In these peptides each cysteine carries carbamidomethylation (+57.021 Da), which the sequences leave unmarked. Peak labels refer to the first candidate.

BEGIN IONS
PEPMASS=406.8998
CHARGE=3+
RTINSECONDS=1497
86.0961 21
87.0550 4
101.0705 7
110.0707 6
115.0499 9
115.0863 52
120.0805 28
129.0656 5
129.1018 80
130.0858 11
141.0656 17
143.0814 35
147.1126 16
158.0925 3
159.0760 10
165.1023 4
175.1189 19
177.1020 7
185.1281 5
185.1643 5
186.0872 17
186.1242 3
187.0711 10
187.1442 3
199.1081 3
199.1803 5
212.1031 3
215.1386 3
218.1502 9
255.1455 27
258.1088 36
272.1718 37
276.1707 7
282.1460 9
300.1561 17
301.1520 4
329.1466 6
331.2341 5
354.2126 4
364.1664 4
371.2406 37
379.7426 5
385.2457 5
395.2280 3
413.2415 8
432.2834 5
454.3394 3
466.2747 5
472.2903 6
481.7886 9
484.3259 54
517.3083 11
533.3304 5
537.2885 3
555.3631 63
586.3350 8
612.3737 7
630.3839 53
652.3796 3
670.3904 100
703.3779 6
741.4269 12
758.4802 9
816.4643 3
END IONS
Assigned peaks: [(147.11, "y1 +K"), (218.15, "y2 +A"), (331.23, "y3 +L"), (432.28, "y4 +T"), (533.33, "y5 +T"), (630.38, "y6 +P"), (758.48, "y7 +K"), (379.74, "y7²⁺"), (481.79, "y9²⁺ +GF"), (517.31, "y10²⁺ +A"), (115.05, "b2 +GG"), (186.09, "b3 +A"), (129.10, "y1-H2O"), (130.09, "y1-NH3"), (612.37, "y6-H2O"), (87.06, "a2"), (158.09, "a3"), (282.15, "int(PTT-H2O)"), (300.16, "int(PTT)"), (413.24, "int(PTTL)"), (86.10, "immonium L/I"), (120.08, "immonium F")]
Call: GGAAGFKPTTLAK
Estimated probability: 99%
Formula: C55H91N15O16; Monoisotopic mass: 1217.6768 Da; Precursor mass error: +0.6 ppm; Intensity explained: 35%; Cleavages seen: 10 of 12; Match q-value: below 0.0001; Source protein: Formin FRM1 (FRM1, S8F5G6); Position in protein: 4808-4820; Protein's organism: Toxoplasma gondii; Measured neutral mass: 1217.678 Da
Likely co-fragmented peptide: AADALVPR [z=2] - b2 143.08, y1 175.12, b3 258.11, y2 272.17, b4 329.15, y3 371.24, y4 484.33, y5 555.36, y6 670.39, y7 741.43

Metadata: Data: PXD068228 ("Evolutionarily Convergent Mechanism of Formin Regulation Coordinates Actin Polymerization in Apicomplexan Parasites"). organism=Toxoplasma gondii ME49. Sample conditions: strain: ME49; extract: in-gel tryptic digest. The proteins underwent trypsin digestion. Tandem mass spectra were obtained on Orbitrap Eclipse.